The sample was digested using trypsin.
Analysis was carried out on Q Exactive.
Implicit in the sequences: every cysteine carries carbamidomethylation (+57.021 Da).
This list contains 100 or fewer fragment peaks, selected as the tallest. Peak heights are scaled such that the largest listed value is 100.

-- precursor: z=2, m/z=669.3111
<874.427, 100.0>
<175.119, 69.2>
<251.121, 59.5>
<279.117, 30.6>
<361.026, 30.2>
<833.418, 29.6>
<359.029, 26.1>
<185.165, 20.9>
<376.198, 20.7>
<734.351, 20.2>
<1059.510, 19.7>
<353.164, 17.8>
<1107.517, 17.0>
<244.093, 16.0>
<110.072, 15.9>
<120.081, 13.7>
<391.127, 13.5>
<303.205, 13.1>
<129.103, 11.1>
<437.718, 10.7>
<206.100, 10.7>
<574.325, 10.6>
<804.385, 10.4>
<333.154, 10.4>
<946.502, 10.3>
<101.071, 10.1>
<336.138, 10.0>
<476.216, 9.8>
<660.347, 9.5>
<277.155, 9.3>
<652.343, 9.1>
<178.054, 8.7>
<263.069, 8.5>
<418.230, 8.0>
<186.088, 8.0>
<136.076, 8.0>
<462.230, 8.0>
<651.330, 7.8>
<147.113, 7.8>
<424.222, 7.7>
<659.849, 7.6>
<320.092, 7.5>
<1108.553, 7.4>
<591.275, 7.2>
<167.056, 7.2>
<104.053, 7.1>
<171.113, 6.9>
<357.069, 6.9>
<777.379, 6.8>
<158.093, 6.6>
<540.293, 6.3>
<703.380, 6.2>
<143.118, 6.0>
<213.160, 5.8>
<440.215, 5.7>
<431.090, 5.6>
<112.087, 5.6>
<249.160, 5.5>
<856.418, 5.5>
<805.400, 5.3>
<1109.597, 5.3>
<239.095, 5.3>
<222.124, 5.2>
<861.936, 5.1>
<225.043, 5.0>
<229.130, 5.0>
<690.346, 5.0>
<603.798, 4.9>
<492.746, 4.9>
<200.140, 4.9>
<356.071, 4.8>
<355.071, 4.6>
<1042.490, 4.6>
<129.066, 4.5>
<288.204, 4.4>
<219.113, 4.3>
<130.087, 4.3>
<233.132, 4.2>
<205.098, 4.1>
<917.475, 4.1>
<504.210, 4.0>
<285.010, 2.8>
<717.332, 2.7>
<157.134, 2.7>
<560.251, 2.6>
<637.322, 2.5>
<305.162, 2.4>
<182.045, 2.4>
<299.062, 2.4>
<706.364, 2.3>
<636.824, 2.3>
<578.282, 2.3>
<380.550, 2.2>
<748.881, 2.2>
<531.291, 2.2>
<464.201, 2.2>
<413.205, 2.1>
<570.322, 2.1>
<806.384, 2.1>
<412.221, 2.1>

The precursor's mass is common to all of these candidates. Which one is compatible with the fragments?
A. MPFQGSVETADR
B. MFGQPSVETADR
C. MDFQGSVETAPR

B

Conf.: high
Identified fragments: 874.427 = y8 | 175.119 = y1 | 251.121 = a2 | 279.117 = b2 | 1059.510 = y10 | 120.081 = immonium F | 437.718 = y8²⁺ | 333.154 = int FGQ | 101.071 = immonium Q | 336.138 = b3 | 462.230 = y4 | 591.275 = y5 | 104.053 = immonium M | 777.379 = y7 | 158.093 = y1-NH3 | 112.087 = immonium R-NH3 | 856.418 = y8-H2O | 690.346 = y6 | 603.798 = y11²⁺ | 492.746 = y9-H2O²⁺ | 1042.490 = y10-NH3 | 464.201 = b4 | 413.205 = int PSVE | 412.221 = int QPSV